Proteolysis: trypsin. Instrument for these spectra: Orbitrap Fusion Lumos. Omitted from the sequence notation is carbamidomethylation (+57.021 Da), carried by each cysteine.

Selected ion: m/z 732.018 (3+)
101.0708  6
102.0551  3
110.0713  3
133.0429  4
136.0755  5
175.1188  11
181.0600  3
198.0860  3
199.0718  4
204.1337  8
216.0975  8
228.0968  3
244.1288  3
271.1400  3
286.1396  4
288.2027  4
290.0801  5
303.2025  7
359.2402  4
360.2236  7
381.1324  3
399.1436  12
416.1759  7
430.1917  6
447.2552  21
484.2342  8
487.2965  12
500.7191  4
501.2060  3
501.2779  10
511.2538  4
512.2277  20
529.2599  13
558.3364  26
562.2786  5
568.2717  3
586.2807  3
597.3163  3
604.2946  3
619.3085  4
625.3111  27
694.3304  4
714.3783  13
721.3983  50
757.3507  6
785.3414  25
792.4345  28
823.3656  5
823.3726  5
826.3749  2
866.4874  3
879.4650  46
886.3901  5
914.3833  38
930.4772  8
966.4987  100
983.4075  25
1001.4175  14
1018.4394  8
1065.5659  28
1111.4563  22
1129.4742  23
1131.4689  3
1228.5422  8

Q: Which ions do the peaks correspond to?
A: 966.4987 y9, 721.3983 y6, 879.4650 y8, 914.3833 b7, 1065.5659 y10, 792.4345 y7, 625.3111 b5, 558.3364 y5, 983.4075 b8-H2O, 785.3414 b6, 1129.4742 b9, 1111.4563 b9-H2O, 512.2277 b4, 1001.4175 b8, 487.2965 y4, 399.1436 b3, 175.1188 y1, 1228.5422 b10, 216.0975 int. SQ, 484.2342 a4, 101.0708 Q immonium, 757.3507 a6, 136.0755 Y immonium, 886.3901 a7, 290.0801 int. CE, 359.2402 y3, 133.0429 a1, 288.2027 y2, 110.0713 H immonium, 381.1324 b3-H2O, 102.0551 E immonium, 198.0860 int. SQ-H2O, 271.1400 int. AQA, 597.3163 y11(2+)

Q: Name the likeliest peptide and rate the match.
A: CTHLLCESQVSSAYAQAIR
ID confidence: secure, 99%

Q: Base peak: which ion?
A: The peak at m/z 966.4987 is y9: the last 9 residues (SSAYAQAIR), charge 1+.

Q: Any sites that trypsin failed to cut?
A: Missed cleavages: none.

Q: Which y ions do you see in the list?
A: y1, y2, y3, y4, y5, y6, y7, y8, y9, y10 and y11.